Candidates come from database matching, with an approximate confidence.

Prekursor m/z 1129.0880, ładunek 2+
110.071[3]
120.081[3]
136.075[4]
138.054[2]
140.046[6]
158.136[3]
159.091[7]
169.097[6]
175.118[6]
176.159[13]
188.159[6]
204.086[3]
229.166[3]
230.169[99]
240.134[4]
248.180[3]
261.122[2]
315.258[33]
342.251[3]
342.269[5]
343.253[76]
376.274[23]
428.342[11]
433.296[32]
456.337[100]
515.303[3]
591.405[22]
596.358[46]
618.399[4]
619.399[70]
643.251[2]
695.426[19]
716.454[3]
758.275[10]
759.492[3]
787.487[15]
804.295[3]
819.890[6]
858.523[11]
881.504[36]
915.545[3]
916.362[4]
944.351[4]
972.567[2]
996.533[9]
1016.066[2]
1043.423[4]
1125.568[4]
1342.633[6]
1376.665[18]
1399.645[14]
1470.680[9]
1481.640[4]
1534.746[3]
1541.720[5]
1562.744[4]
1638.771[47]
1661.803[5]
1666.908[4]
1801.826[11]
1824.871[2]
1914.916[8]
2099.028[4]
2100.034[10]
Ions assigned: [(376.27, "y1"), (433.30, "y2"), (596.36, "y3"), (695.43, "y4"), (881.50, "y5"), (996.53, "y6"), (1125.57, "y7"), (1342.63, "y9"), (1399.65, "y10"), (1470.68, "y11"), (1541.72, "y12"), (1638.77, "y13"), (819.89, "y13^2+"), (1801.83, "y14"), (1914.92, "y15"), (343.25, "b1"), (456.34, "b2"), (619.40, "b3"), (716.45, "b4"), (787.49, "b5"), (858.52, "b6"), (915.55, "b7"), (972.57, "b8"), (1376.67, "b11"), (1562.74, "b12"), (1661.80, "b13"), (1824.87, "b14"), (315.26, "a1"), (428.34, "a2"), (591.41, "a3"), (759.49, "a5"), (1534.75, "a12"), (169.10, "int PA"), (240.13, "int PAA"), (261.12, "int YP"), (136.08, "immonium Y"), (159.09, "immonium W"), (230.17, "intact tag")]
Matches:
* [TMT6plex]-ILYPAAGGC[Carbamidomethyl]EDWVYGK[TMT6plex]: 0.99
PTMs: a TMT 6/10/11-plex tag on the N-terminus, carbamidomethylation on C9 and a TMT 6/10/11-plex tag on K16 | Calculated mass: 2256.1655 Da | Mass error: -1.8 ppm | Explained intensity: 87% | Bonds covered: 15 of 15 | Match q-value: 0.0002 | From protein: Peptidase M14 domain-containing protein (NEMVEDRAFT_v1g131865, A7SU58) | Location: 13-28 | Residues whose order the peaks leave open: none

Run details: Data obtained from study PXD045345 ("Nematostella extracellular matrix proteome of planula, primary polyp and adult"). In terms of species, the sample is from Nematostella vectensis. Sample details: material: decellularized mesoglea (extracellular matrix). Enzymatic digestion was performed using trypsin. Recorded on Q Exactive.